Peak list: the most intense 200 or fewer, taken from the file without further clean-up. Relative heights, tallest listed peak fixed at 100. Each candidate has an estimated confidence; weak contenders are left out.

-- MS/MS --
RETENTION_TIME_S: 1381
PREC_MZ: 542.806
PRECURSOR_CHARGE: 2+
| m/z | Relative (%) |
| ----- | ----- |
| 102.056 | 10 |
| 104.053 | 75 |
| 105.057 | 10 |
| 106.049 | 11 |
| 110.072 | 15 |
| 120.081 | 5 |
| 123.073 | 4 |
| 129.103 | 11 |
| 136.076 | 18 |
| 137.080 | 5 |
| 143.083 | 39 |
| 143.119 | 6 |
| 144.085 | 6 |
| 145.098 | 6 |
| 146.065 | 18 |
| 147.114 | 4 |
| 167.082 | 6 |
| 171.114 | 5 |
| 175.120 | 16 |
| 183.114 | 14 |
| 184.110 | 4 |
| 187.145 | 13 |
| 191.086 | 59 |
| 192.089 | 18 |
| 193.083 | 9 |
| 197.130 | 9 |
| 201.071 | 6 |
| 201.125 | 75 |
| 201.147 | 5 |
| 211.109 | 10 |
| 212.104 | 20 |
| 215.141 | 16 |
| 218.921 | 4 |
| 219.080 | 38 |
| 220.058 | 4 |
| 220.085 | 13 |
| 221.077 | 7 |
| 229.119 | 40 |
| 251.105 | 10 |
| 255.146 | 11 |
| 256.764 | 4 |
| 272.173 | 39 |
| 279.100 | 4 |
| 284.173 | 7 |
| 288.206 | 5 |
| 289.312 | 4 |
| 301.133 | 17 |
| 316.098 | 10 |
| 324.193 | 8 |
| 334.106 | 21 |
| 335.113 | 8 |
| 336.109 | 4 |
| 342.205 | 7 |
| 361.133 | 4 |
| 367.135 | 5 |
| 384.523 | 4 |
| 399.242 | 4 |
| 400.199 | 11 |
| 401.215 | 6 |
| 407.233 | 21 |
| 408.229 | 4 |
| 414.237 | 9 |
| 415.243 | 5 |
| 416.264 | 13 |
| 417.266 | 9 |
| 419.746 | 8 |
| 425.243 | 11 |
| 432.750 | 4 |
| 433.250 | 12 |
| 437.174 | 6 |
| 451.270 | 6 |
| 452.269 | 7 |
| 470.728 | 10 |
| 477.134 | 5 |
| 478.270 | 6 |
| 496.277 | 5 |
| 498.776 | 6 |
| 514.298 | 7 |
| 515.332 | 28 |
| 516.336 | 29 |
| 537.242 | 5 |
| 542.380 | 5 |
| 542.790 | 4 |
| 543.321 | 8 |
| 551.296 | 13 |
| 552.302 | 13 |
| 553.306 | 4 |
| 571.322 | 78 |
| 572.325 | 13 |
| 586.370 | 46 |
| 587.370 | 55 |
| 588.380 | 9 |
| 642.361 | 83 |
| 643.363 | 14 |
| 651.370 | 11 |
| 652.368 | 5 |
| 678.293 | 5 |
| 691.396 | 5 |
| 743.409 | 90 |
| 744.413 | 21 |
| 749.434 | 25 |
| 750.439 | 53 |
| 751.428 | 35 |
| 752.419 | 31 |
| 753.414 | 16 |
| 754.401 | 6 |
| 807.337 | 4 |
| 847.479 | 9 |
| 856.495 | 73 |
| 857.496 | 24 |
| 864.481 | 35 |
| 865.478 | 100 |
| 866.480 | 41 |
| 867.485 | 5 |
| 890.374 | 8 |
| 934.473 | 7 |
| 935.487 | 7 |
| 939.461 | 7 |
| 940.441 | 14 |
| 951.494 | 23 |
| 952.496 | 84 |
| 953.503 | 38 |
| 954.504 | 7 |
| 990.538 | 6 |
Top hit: EVLTAGLEPR
Confidence in the match: high
Mods: none | Molecular formula: C47H81N13O16 | Calculated mass: 1083.5924 Da | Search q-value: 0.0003 | From protein: ABC transporter ATP-binding protein (C3Y92_11285, A0A4P6HKW6) | Location: 175-184 | Neutral mass: 1083.597 Da | Order taken from the database: E1-V2
Annotation: a1 (102.056), y1 (175.120), a2 (201.125), b2-H2O (211.109), b2 (229.119), y2-NH3 (255.146), y2 (272.173), b3-H2O (324.193), b3 (342.205), y3 (401.215), y8-H2O^2 (419.746), b4-H2O (425.243), b5-H2O (496.277), y4 (514.298), y5 (571.322), y5+i (572.325), y6 (642.361), y6+i (643.363), y7 (743.409), y7+i (744.413), y8 (856.495), y8+i (857.496)
Probable second peptide in the scan: MSDYAVQLR (2+), giving b2 (219.080), y2 (288.206), b3 (334.106), y3 (416.264), y4 (515.332), y5 (586.370), y6 (749.434), y8 (951.494)

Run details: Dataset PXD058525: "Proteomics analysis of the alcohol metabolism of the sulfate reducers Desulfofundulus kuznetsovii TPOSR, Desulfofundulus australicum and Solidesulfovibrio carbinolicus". The proteins were cleaved with trypsin. Instrument: Orbitrap Exploris 480; fragmentation: HCD.